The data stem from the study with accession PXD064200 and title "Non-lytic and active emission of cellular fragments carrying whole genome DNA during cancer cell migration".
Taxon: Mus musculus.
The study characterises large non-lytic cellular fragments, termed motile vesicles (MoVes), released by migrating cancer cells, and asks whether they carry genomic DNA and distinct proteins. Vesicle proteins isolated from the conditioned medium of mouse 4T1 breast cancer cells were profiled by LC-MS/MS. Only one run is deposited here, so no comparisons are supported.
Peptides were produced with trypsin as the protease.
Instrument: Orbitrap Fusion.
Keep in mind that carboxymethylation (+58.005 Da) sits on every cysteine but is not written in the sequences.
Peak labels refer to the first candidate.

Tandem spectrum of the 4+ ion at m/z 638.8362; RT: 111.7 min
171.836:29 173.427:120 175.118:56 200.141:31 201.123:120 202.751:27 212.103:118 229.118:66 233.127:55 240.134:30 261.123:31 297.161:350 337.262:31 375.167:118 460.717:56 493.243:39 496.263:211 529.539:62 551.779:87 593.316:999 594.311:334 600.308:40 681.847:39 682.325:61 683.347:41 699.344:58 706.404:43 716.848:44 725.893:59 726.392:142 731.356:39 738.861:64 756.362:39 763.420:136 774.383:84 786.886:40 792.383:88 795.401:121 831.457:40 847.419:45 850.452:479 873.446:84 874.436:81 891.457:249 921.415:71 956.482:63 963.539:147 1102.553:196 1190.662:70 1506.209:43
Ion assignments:
175.118,y1
496.263,y4
593.316,y5
297.161,y5²⁺
706.404,y6
763.420,y7
850.452,y8
963.539,y9
1190.662,y11
725.893,y13²⁺
229.118,b2
792.383,b7
891.457,b8
1102.553,b10
551.779,b10²⁺
600.308,b11²⁺
738.861,b13²⁺
795.401,b14²⁺
774.383,b7-H2O
873.446,b8-H2O
786.886,b14-NH3²⁺
201.123,a2
212.103,internal PN
233.127,internal PY-CO
261.123,internal PY
375.167,internal NPY
699.344,internal PNPYNL
Putative peptide: VEDIHPTVPNPYNLLSGLPPSHR
Match confidence: 0.99
PTMs: none; Elemental formula: C115H178N32O34; Monoisotopic mass: 2551.3183 Da; Precursor error: -1.0 ppm; Bond coverage: 14 of 22; Order taken from the database: V1-E2, D3-T7, P9-N10, P20-H22